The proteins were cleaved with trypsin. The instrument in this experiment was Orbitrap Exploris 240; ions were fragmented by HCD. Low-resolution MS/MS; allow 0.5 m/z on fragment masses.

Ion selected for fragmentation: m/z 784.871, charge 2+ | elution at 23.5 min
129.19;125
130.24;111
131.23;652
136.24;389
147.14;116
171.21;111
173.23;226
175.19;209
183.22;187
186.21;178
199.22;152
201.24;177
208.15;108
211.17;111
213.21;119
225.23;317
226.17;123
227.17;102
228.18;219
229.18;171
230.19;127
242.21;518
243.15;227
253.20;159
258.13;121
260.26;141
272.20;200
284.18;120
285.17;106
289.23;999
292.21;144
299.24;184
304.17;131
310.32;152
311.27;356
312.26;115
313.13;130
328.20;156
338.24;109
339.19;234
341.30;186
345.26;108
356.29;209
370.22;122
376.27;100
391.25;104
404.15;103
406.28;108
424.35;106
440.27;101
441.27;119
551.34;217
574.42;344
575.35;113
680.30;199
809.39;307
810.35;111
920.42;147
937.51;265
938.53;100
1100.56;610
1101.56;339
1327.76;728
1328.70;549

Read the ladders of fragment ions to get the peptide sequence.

Neutral mass 1567.727 Da (precursor m/z 784.871, 2+).

y ladder from the C-terminus, baseline water + proton = 19.018:
y1 175.19: +156.17 = R
y2 289.23: +114.04 = N
y3 404.15: +114.92 = D
y4 551.34: +147.19 = F
y5 680.30: +128.96 = E
y6 809.39: +129.09 = E
y7 937.51: +128.12 = K/Q
y8 1100.56: +163.05 = Y
y? 1327.76: +227.20 = a mass that would fit A + R, or K/Q + V, or L/I + N
From: last y ion; to: whole peptide (MH+); difference: 240.97 = a mass that would fit K/Q + L/I

Start at 1.007 (a proton) and follow the b series from the N-terminus:
b2 242.21: +241.20 = a mass that would fit K/Q + L/I
b3 299.24: +57.03 = G
b4 356.29: +57.05 = G

b 356.29 plus y 1100.56 differs from the neutral mass plus two protons by 112.89 = L/I

Putting the steps together: <241.20>GGLY(K/Q)EEFDNR. This is not a full sequence. Read L as L or I.

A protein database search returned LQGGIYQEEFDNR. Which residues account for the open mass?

241.20 = LQ (calculated 241.143)
Peptide mass: 1567.727 Da (calculated).

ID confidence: 0.99
Annotated peaks:
136.24,imm(Y)
175.19,y1
225.23,b2-NH3
242.21,b2
272.20,y2-NH3
289.23,y2
299.24,b3
328.20,a4
338.24,b4-H2O
339.19,b4-NH3
356.29,b4
404.15,y3
441.27,a5
551.34,y4
680.30,y5
809.39,y6
810.35,y6 M+1
920.42,y7-NH3
937.51,y7
938.53,y7 M+1
1100.56,y8
1101.56,y8 M+1
1327.76,y11
1328.70,y11 M+1